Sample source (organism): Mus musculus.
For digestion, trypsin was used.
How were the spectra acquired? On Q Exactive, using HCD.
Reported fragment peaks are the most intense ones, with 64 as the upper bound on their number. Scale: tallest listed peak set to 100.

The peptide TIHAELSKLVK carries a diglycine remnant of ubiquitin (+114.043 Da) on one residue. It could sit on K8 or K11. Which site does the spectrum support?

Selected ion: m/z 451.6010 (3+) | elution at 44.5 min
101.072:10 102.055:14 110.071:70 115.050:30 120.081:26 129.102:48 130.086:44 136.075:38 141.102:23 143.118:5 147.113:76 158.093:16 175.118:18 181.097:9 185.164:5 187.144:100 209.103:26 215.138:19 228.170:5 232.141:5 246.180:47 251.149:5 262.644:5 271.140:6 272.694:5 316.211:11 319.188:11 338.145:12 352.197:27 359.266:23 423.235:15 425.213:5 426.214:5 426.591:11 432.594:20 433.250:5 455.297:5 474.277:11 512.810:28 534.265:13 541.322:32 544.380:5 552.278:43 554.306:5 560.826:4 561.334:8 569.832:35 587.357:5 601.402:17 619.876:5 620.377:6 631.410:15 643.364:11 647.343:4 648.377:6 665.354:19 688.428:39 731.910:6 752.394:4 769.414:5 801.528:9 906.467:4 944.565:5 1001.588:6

Localization to K8 is in line with y1 at 147.113, y2 at 246.180 and y3 at 359.266; localization to K11 is not. K8 carries the modification: TIHAELSK(+114.04)LVK.

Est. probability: 99%
Explained peaks: 102.06 = immonium E, 110.07 = immonium H, 129.10 = y1-H2O, 130.09 = y1-NH3, 147.11 = y1, 187.14 = a2, 209.10 = int HA, 215.14 = b2, 228.17 = y2-H2O, 246.18 = y2, 251.15 = int IH, 338.15 = int HAE, 352.20 = b3, 359.27 = y3, 423.24 = b4, 455.30 = int K(+114.04)LV, 534.27 = b5-H2O, 552.28 = b5, 554.31 = b9^2, 560.83 = y9-H2O^2, 569.83 = y9^2, 601.40 = y4, 647.34 = b6-H2O, 665.35 = b6, 688.43 = y5, 752.39 = b7, 801.53 = y6, 1001.59 = y8